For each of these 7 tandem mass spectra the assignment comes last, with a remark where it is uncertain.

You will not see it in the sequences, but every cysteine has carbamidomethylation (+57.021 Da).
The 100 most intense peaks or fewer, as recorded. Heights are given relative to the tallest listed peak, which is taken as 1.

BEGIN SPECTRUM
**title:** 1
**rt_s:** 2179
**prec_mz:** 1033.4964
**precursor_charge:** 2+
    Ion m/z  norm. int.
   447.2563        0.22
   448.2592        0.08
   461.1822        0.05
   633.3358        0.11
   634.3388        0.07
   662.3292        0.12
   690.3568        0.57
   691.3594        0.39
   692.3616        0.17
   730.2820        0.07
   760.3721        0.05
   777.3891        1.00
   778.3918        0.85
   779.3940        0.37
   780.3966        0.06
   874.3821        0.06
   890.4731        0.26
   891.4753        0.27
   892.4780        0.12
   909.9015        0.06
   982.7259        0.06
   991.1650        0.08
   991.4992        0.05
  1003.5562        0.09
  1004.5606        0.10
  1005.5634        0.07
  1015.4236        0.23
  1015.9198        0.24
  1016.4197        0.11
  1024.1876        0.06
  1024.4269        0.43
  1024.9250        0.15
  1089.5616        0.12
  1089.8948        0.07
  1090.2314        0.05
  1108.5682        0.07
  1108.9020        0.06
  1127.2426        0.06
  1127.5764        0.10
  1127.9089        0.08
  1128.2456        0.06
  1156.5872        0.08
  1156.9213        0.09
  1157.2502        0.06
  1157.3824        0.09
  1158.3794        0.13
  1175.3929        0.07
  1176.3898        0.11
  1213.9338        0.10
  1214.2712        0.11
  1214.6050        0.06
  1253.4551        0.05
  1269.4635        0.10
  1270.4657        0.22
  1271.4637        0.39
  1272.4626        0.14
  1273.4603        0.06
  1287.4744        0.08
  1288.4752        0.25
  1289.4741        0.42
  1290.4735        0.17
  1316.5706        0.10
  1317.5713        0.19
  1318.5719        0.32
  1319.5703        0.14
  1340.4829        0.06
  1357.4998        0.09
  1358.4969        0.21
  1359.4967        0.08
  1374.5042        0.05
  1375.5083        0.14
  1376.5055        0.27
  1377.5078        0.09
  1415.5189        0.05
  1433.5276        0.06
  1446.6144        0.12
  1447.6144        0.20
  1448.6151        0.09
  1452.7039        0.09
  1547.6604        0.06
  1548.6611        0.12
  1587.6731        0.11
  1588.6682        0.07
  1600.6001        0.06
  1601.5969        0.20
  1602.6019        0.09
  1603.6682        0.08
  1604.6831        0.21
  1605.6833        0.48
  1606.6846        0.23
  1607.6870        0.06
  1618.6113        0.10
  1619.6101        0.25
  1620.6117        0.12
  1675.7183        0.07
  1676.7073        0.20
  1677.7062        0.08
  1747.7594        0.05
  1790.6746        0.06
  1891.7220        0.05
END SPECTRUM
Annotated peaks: 662.33 = y7+ | 447.26 = b4+ | 777.39 = b7+ +SEN | 874.38 = b8-NH3+ | 1675.72 = b16-NH3+ | 448.26 = b4+ 13C | 778.39 = b7+ 13C | 779.39 = b7+ 13C2 | 780.40 = b7+ 13C3
Best hit: ISVFSENNDIDAVGACVGAK (90%)
Modified residues: only the fixed ones
Molecular formula: C87H140N24O32S
Calculated mass: 2064.9786 Da

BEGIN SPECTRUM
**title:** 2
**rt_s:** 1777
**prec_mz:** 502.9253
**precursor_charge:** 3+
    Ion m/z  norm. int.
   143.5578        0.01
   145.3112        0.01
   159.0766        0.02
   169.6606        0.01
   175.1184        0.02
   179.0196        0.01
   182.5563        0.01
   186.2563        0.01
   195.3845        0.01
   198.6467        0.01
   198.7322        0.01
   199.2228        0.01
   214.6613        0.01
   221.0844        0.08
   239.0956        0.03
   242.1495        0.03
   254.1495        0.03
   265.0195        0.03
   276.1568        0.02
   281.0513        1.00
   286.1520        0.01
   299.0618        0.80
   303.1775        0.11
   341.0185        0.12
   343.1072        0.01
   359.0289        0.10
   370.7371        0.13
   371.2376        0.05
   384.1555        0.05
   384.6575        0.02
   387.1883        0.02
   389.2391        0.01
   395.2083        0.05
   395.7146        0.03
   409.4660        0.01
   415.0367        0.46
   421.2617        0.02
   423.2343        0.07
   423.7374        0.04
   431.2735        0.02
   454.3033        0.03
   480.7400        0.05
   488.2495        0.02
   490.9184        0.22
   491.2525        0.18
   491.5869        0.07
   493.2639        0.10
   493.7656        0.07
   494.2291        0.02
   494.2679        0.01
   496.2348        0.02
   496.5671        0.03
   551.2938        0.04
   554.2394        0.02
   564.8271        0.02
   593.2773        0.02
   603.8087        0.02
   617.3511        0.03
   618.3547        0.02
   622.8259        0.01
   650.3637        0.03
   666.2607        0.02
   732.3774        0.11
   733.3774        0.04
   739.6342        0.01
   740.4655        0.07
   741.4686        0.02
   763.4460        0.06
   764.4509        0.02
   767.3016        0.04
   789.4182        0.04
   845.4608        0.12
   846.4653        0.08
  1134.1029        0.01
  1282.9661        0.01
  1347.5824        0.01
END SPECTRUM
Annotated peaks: 740.47 = y7+ | 370.74 = y7++ | 421.26 = y8++ +T | 666.26 = b6+ | 767.30 = b7+ +T | 564.83 = y11-H2O++ | 343.11 = b3-H2O+ | 371.24 = y7++ 13C | 741.47 = y7+ 13C
Best hit: EACYAATPAIQLAK (60%); alternatively anything else (40%)

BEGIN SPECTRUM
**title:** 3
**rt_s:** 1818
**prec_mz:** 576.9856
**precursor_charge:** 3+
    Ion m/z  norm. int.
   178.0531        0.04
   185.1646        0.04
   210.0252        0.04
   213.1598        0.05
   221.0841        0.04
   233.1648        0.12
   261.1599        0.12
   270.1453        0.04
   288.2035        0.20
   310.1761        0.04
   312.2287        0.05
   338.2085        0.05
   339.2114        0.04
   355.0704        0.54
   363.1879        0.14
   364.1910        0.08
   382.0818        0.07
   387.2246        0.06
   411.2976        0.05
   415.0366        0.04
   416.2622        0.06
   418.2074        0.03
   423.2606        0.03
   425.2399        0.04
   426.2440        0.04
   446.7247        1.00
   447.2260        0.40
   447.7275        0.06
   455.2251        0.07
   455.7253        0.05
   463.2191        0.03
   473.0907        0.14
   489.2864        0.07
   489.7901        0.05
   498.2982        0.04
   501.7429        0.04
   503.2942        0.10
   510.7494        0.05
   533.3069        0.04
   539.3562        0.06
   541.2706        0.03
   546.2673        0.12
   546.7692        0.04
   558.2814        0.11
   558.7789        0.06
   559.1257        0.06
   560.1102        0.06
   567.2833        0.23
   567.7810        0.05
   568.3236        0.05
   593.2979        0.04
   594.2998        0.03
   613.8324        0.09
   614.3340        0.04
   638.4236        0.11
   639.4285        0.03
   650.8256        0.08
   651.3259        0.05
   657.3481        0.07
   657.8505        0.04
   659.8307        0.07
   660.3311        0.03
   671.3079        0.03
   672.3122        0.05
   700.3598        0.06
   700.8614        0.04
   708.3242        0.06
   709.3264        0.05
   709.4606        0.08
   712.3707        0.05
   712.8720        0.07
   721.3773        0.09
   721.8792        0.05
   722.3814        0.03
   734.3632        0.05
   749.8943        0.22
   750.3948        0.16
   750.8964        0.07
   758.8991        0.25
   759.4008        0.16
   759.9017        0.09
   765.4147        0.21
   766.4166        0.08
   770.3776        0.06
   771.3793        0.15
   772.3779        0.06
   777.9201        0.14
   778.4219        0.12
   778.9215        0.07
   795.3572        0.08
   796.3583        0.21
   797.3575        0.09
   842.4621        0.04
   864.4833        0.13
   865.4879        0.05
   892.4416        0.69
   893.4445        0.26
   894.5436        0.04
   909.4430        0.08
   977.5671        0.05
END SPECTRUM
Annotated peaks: 288.20 = y2+ +IR | 416.26 = y3+ +Q | 503.29 = y4+ +S | 734.36 = y6+ +CA | 418.21 = y7++ +T | 510.75 = y10++ +GGA | 546.27 = y11++ +A | 659.83 = y14++ +GAV | 758.90 = y16++ +VV | 213.16 = b2+ +IV | 312.23 = b3+ +V | 411.30 = b4+ +V | 539.36 = b6+ +GA | 638.42 = b7+ +V | 709.46 = b8+ +A | 894.54 = b11+ +GGA | 501.74 = y10-H2O++ | 650.83 = y14-H2O++ | 700.36 = y15-H2O++ | 749.89 = y16-H2O++ | 185.16 = a2+ | 546.77 = y11++ 13C | 639.43 = b7+ 13C | 651.33 = y14-H2O++ 13C | 660.33 = y14++ 13C | 700.86 = y15-H2O++ 13C | 750.39 = y16-H2O++ 13C | 750.90 = y16-H2O++ 13C2 | 759.40 = y16++ 13C | 759.90 = y16++ 13C2
Best hit: IVVVGAVAGGATCASQIR (99%)
Modified residues: only the fixed ones
Molecular formula: C73H129N23O23S
Calculated mass: 1727.9352 Da

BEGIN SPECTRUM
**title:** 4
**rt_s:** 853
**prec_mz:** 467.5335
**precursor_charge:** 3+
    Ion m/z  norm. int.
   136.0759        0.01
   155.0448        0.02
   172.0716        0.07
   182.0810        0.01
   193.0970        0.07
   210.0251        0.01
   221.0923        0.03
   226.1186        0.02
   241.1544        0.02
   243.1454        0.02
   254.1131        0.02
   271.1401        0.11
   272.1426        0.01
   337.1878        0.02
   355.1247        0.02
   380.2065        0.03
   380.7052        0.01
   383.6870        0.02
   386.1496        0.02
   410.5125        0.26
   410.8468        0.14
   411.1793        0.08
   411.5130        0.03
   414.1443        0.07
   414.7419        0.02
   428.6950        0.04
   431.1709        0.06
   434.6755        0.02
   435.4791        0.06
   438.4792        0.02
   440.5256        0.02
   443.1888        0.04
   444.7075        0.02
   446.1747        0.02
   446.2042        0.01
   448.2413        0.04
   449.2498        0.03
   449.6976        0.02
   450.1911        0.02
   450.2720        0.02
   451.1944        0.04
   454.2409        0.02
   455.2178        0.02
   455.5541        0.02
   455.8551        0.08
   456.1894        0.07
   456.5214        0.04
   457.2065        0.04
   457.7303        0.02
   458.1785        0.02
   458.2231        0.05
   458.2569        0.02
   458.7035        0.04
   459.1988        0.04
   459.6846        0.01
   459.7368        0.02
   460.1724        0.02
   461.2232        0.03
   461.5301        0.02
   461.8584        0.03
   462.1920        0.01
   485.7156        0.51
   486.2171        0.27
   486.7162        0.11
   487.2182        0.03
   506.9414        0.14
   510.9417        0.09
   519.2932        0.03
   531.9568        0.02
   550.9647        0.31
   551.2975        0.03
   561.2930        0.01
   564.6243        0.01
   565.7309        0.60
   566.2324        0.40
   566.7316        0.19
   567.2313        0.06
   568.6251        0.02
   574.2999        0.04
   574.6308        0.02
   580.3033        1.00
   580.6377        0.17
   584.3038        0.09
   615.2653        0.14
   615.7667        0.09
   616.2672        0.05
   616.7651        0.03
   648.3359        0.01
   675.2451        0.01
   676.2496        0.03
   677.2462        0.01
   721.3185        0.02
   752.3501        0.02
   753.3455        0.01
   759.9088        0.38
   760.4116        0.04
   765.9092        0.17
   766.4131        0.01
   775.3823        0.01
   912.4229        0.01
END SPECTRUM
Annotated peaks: 383.69 = y6++ | 457.21 = y7++ +M(ox) | 485.72 = y8++ +G | 565.73 = y9++ +C | 615.27 = y10++ +V | 410.51 = y10+++ | 172.07 = b2+ +GN | 271.14 = b3+ +V | 431.17 = b4+ +C | 155.04 = b2-NH3+ | 254.11 = b3-NH3+ | 414.14 = b4-NH3+ | 243.15 = a3+ | 446.20 = p-CH4SO+++ | 461.53 = p-H2O+++ | 461.86 = p-NH3+++ | 272.14 = b3+ 13C | 410.85 = y10+++ 13C | 411.18 = y10+++ 13C2 | 411.51 = y10+++ 13C3 | 462.19 = p-NH3+++ 13C | 486.22 = y8++ 13C | 486.72 = y8++ 13C2 | 487.22 = y8++ 13C3 | 566.23 = y9++ 13C | 566.73 = y9++ 13C2 | 567.23 = y9++ 13C3 | 615.77 = y10++ 13C | 616.27 = y10++ 13C2 | 616.77 = y10++ 13C3
Best hit: GNVCGM(ox)MPHPER (80%); alternatively GNVCGMM(ox)PHPER (10%)

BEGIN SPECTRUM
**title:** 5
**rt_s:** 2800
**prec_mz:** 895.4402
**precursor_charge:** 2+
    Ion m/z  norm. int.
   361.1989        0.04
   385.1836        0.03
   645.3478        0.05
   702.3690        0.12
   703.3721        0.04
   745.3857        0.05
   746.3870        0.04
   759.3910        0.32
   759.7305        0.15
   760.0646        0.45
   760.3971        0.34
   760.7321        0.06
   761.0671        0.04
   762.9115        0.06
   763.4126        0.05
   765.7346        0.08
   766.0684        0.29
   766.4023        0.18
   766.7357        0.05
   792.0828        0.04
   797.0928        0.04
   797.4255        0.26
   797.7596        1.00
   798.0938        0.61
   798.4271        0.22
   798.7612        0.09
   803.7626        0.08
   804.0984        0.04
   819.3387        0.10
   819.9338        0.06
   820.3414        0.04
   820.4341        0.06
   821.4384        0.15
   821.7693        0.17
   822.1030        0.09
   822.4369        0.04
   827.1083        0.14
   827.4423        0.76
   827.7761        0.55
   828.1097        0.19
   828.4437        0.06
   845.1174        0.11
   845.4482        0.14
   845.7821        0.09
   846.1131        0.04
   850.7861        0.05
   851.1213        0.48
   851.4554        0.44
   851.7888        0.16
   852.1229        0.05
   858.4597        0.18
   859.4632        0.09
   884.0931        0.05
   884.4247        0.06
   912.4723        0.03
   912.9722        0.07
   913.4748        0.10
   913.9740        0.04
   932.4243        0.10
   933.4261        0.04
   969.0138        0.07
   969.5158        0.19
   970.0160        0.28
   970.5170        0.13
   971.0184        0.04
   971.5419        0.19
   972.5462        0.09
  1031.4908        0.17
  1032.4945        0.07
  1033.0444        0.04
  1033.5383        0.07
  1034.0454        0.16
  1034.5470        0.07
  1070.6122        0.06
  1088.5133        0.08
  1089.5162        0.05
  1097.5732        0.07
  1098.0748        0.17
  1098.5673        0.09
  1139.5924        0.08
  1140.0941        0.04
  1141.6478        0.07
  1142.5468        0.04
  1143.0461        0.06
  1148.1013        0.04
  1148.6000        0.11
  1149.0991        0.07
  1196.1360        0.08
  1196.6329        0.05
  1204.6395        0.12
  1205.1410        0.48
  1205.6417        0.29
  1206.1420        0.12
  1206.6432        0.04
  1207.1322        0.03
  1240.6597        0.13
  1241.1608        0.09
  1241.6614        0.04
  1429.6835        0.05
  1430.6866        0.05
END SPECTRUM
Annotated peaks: 361.20 = y2+ +WR | 645.35 = y5+ +GNI | 702.37 = y6+ +G | 759.39 = y7+ +G | 858.46 = y8+ +V | 971.54 = y9+ +I | 1070.61 = y10+ +V | 1141.65 = y11+ +A | 819.34 = b7+ | 932.42 = b8+ +I | 1031.49 = b9+ +V | 1088.51 = b10+ +G | 1429.68 = b14+ | 703.37 = y6+ 13C | 820.34 = b7+ 13C | 859.46 = y8+ 13C | 933.43 = b8+ 13C | 972.55 = y9+ 13C | 1032.49 = b9+ 13C | 1089.52 = b10+ 13C | 1430.69 = b14+ 13C
Best hit: MDCEIAVIVGGGNIWR (90%)
Modified residues: only the fixed ones
Molecular formula: C77H124N22O23S2
Calculated mass: 1788.8651 Da

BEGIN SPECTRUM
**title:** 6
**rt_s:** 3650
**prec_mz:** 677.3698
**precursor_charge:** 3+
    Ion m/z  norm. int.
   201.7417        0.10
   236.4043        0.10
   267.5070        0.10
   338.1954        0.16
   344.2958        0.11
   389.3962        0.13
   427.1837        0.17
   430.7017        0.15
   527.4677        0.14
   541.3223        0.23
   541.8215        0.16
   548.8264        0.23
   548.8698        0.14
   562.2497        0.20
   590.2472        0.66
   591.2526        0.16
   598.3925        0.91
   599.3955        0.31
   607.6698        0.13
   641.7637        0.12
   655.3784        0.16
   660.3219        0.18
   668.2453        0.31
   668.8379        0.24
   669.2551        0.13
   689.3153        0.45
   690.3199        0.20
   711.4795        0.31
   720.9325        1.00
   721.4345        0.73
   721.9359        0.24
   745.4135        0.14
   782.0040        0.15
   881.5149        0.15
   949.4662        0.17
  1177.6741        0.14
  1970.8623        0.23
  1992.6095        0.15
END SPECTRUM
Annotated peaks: 598.39 = y5+ | 711.48 = y6+ +I | 541.32 = y12++ | 720.93 = y15++ +VFI | 427.18 = b4+ | 590.25 = b5+ +Y | 689.32 = b6+ +V | 949.47 = b8+ +FI | 562.25 = a5+ | 541.82 = y12++ 13C | 591.25 = b5+ 13C | 599.40 = y5+ 13C | 690.32 = b6+ 13C | 721.43 = y15++ 13C | 721.94 = y15++ 13C2
Best hit: (pyro)-QVTDYVFIGAGGGAIPLLQK (90%)
Modified residues: cyclisation to pyroglutamate on the N-terminus
Molecular formula: C95H148N22O27
Calculated mass: 2029.0884 Da

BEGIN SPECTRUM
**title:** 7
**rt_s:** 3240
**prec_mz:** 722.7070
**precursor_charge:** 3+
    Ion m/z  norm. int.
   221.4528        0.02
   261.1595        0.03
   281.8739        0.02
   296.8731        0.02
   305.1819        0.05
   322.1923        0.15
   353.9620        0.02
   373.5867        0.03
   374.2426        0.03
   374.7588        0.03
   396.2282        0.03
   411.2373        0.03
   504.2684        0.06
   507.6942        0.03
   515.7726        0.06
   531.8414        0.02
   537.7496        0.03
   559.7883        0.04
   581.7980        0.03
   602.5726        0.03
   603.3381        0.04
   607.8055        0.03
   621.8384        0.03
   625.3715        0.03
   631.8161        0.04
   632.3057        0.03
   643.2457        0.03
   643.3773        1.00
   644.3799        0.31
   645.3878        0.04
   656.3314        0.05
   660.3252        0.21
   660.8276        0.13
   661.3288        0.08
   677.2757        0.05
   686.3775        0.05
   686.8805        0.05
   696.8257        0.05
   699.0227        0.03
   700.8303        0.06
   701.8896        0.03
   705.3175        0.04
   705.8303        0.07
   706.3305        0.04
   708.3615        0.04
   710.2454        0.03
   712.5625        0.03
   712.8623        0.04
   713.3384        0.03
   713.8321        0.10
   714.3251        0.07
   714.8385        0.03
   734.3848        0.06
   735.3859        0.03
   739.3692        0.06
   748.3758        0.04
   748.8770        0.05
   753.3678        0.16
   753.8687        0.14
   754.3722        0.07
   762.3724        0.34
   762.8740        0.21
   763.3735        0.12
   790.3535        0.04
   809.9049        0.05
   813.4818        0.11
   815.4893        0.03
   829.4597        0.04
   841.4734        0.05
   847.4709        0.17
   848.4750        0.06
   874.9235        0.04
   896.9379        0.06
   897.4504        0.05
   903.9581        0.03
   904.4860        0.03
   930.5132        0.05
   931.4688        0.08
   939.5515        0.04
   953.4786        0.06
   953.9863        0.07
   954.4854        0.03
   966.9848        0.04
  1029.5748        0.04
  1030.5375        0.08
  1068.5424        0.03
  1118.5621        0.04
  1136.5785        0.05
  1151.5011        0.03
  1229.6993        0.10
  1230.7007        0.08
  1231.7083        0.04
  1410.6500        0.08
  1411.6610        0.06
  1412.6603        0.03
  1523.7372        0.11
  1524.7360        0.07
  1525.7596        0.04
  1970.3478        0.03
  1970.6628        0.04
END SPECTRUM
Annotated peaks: 305.18 = y3+ +ASK | 643.38 = y7+ | 322.19 = y7++ | 813.48 = y9+ +GL | 1030.54 = y11+ +GC | 515.77 = y11++ | 631.82 = y13++ +TM | 660.33 = y14++ +G | 809.90 = y16++ +WL | 896.94 = y18++ +SS | 953.48 = y19++ +I | 261.16 = b2+ +FI | 374.24 = b3+ +I | 734.38 = b6+ +SSW | 847.47 = b7+ +L | 904.49 = b8+ +G | 1136.58 = b10+ +TM | 1410.65 = b13+ +GCG | 1523.74 = b14+ +L | 625.37 = y7-H2O+ | 829.46 = b7-H2O+ | 1118.56 = b10-H2O+ | 644.38 = y7+ 13C | 645.39 = y7+ 13C2 | 660.83 = y14++ 13C | 661.33 = y14++ 13C2 | 735.39 = b6+ 13C | 848.48 = b7+ 13C | 953.99 = y19++ 13C | 954.49 = y19++ 13C2 | 1411.66 = b13+ 13C | 1412.66 = b13+ 13C2 | 1524.74 = b14+ 13C
Best hit: FIISSWLGTMGCGLPGAIASK (99%)
Modified residues: only the fixed ones
Molecular formula: C98H156N24O27S2
Calculated mass: 2165.1013 Da

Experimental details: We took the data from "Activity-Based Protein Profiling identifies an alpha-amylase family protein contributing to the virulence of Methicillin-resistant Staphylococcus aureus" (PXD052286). The sample is from Staphylococcus aureus. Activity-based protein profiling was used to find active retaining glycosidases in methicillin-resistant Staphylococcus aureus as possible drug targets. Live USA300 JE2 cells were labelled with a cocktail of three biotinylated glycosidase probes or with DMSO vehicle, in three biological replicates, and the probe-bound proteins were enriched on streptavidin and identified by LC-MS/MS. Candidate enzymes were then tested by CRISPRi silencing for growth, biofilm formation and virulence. Live cells labelled with biotinylated probes (2 µM) or DMSO, lysed in RIPA, streptavidin enrichment, on-bead trypsin digestion, C18 cleanup; nanoLC C18 60 min gradient, Orbitrap Exploris 480 DDA Top20; Proteome Discoverer 2.5. Conditions of this sample: strain: USA300 JE2; material: cells; medium: tryptic soy agar with 100 mM MgCl2; time: 24 h growth; extract: streptavidin enrichment of probe-labelled proteins. The protease here was trypsin. The data were collected using CID fragmentation.